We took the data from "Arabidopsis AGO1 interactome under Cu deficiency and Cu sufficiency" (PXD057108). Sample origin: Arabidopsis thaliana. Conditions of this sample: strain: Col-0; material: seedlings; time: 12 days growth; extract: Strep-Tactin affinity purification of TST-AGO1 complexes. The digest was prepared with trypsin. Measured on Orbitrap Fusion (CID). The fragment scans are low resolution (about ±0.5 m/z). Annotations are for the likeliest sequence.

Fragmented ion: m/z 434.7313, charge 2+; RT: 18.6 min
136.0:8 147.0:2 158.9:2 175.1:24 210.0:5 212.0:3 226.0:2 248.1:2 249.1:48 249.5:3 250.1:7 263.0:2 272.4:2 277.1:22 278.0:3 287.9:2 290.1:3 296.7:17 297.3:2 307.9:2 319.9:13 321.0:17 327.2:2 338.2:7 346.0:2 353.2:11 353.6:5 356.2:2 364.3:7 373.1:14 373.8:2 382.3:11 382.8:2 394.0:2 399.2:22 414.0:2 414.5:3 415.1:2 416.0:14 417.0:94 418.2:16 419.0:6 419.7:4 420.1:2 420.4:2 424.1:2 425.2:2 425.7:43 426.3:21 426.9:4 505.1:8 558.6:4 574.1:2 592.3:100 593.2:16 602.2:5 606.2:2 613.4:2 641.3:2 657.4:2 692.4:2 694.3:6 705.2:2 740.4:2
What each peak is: 175.1 is y1, 249.1 is a2, 277.1 is b2, 290.1 is y2, 296.7 is y5++, 353.2 is y6++, 364.3 is b3, 418.2 is y3, 419.0 is y3 isotope, 425.7 is precursor-H2O++, 592.3 is y5, 593.2 is y5 isotope, 694.3 is b6
Peptide call: YLSSKDR
Match probability: 0.99
Modifications: none; Molecular formula: C37H61N11O13; Monoisotopic mass: 867.4450 Da; Precursor mass error: +3.5 ppm; Cleavages seen: 6 of 6; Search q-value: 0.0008; Measured neutral mass: 867.448 Da; Residues whose order the peaks leave open: none